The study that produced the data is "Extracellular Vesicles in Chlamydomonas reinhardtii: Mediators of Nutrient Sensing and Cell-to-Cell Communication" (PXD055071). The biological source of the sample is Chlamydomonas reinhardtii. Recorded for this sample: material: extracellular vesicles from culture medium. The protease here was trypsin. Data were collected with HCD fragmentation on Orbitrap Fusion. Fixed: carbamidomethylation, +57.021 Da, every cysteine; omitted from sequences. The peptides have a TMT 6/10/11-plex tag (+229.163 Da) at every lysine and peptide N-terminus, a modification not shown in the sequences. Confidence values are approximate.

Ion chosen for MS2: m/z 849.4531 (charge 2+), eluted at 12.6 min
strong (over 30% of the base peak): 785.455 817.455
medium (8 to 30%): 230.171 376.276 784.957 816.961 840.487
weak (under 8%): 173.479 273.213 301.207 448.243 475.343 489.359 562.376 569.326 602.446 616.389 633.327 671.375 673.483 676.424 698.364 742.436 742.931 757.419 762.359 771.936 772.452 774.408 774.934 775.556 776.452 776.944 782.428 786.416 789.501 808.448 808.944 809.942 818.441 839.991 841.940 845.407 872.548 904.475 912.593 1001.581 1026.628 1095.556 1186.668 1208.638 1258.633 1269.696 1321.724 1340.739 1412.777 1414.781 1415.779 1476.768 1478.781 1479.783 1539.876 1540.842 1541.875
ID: AM(ox)GQEM(ox)INSVK
Estimated confidence: very likely
Monoisotopic mass: 1696.8894 Da | Precursor mass error: +1.3 ppm | Matched intensity: 40% | Precursor neutral mass: 1696.892 Da | Order not fixed by the main ion series: G3-Q4
Peaks accounted for: 376.276 is y_1; 475.343 is y_2; 562.376 is y_3; 676.424 is y_4; 789.501 is y_5; 301.207 is b_1; 448.243 is b_2; 633.327 is b_4; 762.359 is b_5; 1001.581 is y_7-CH4SO; 1186.668 is y_9-CH4SO; 569.326 is b_4-CH4SO; 698.364 is b_5-CH4SO; 845.407 is b_6-CH4SO; 1258.633 is b_10-CH4SO; 273.213 is a_1; 817.455 is p-CH4SO++; 230.171 is whole tag